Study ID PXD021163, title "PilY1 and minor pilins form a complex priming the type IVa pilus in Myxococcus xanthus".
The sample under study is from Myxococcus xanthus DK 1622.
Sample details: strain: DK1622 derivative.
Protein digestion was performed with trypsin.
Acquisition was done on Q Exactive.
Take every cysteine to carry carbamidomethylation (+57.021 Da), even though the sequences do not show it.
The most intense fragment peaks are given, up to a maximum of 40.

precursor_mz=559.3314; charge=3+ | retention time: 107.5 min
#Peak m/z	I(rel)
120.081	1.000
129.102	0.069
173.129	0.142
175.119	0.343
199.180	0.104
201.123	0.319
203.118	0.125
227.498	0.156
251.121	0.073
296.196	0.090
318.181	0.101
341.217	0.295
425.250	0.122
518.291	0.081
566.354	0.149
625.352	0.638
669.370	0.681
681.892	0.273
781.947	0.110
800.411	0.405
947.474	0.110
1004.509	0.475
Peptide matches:
  LSLITIADLIEYRR, 0.99
Mods: none | Formula: C76H130N20O22 | Intensity explained: 35% | Backbone bonds with an ion: 6 of 13 | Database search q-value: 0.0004 | Protein match: 3,4-dihydroxy-2-butanone 4-phosphate synthase (ribBA, Q1D6W6) | Species: Myxococcus xanthus | Neutral mass: 1674.972 Da | Order not fixed by the main ion series: T5-D8, L9-R13
Interpreted peaks: 173.129 (a2) | 175.119 (y1) | 201.123 (b2) | 296.196 (b3-H2O) | 425.250 (y6++) | 625.352 (y10++) | 681.892 (y11++) | 781.947 (y13++)
Another precursor seems to contribute: LGFMSFFIR, charge 2, m/z 559.30; its peaks: 318.181 (b3) | 669.370 (y5) | 800.411 (y6) | 947.474 (y7)